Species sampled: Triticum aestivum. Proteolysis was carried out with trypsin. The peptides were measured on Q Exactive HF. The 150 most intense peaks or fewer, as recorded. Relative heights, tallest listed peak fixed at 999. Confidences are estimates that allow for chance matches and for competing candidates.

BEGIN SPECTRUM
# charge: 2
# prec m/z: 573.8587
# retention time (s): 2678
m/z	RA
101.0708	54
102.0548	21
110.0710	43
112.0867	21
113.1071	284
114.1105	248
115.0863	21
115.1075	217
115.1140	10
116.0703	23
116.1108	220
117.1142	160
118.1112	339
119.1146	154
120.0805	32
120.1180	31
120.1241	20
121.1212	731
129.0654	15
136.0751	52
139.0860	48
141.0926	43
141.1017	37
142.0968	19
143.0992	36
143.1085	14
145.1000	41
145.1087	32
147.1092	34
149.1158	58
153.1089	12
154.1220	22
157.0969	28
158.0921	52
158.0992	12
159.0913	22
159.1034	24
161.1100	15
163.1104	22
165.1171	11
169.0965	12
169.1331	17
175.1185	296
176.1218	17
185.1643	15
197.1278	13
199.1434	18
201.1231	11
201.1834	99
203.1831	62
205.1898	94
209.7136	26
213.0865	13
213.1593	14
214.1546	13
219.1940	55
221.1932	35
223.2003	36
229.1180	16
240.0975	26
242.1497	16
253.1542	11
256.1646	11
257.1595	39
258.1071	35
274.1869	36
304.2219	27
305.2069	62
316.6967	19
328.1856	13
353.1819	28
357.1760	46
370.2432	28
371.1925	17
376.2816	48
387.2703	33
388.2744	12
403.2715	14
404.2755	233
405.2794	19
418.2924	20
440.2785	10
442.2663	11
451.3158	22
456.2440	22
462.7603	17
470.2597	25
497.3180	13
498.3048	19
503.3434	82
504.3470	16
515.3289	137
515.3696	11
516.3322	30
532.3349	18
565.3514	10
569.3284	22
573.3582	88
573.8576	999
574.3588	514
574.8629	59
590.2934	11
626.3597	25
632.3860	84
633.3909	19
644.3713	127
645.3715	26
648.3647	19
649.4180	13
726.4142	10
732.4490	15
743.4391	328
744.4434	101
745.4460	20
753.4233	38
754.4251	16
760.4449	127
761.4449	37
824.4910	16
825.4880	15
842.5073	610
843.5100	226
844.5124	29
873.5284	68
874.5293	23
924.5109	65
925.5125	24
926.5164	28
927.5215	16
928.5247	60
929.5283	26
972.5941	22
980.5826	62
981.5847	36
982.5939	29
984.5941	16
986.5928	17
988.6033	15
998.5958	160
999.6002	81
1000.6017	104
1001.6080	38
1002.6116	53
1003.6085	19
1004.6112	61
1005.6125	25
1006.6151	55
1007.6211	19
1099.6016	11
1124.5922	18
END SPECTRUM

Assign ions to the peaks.
y1 +R 175.12
y2 +V 274.19
y3 +L 387.27
y4 +Q 515.33
y5 +E 644.37
y6 +V 743.44
b1 +[iTRAQ8plex]-V 404.28
b2 +V 503.34
b3 +E 632.39
b4 +Q 760.44
b5 +L 873.53
b6 +V 972.59
y1-NH3 158.09
y2-NH3 257.16
y3-NH3 370.24
y4-H2O 497.32
y4-NH3 498.30
y5-H2O 626.36
y6-NH3 726.41
a1 376.28
a4 732.45
precursor-NH3 2+ 565.35
precursor 2+ 573.86
EQL-H2O internal 353.18
VEQ internal 357.18
EQL internal 371.19
VEQL internal 470.26
imm. Q 101.07
imm. E 102.05
imm. R-NH3 112.09
tag reporter 113.11
tag reporter 114.11
tag reporter 115.11
tag reporter 115.11
tag reporter 116.11
tag reporter 117.11
tag reporter 118.11
tag reporter 119.11
tag reporter 120.12
tag reporter 121.12
y1 isotope 176.12
y3 isotope 388.27
b1 isotope 405.28
b2 isotope 504.35
y4 isotope 516.33
precursor 2+ isotope 574.36
precursor 2+ 2nd isotope 574.86
b3 isotope 633.39
y5 isotope 645.37
y6 isotope 744.44
y6 2nd isotope 745.45
b4 isotope 761.44
b5 isotope 874.53

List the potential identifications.
[iTRAQ8plex]-VVEQLVR
Confidence: 99%
Other contenders: none in contention

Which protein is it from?
(S)-2-hydroxy-acid oxidase (LOC123044949, A0A3B6C505), residues 144 to 150 (shared; other genes: 4).

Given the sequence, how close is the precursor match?
The calculated m/z is 573.8610, so the error is -4.1 ppm.

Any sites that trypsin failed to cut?
Missed cleavages: none.

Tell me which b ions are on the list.
b1, b2, b3, b4, b5 and b6.